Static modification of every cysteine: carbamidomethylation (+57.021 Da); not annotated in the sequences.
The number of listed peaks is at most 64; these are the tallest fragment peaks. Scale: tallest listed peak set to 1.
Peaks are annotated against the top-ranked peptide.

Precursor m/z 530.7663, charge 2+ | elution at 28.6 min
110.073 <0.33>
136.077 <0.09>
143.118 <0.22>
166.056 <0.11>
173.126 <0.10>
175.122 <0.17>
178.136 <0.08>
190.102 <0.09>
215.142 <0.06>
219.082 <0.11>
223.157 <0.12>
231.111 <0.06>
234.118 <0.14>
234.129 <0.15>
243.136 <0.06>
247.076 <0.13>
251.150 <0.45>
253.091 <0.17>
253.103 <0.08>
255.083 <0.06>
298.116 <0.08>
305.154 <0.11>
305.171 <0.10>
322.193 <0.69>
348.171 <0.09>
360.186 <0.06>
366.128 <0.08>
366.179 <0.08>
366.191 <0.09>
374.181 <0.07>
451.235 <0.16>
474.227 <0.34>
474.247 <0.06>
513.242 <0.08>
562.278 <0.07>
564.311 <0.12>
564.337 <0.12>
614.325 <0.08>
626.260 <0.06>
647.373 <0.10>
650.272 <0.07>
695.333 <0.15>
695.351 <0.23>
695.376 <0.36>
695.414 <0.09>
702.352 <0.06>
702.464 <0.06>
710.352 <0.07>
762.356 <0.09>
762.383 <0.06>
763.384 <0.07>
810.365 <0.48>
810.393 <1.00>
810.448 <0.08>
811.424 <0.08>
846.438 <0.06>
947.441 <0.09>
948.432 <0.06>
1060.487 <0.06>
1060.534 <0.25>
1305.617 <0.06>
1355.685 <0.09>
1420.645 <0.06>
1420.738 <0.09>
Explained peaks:
y1 +R 175.12
y2 +F 322.19
y3 +E 451.24
y4 +L 564.31
y5 +M 695.35
y6 +D 810.39
y7 +H 947.44
y7 2+ 474.23
b2 +LH 251.15
b3 +D 366.18
b3-H2O 348.17
a2 223.16
prec 1060.53
internal LE-CO 215.14
internal DM-CO 219.08
internal LE 243.14
internal DM 247.08
H immonium 110.07
Best candidate: LHDMLEFR
Confidence in the match: 99%
PTMs: none
Formula: C47H73N13O13S
Theoretical neutral mass: 1059.5172 Da
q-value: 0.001
Observed mass: 1059.518 Da
Order not fixed by the main ion series: none

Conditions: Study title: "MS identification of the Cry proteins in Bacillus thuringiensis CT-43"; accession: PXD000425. Biological source: Bacillus thuringiensis. Conditions of this sample: strain: CT-43. The digest was prepared with trypsin.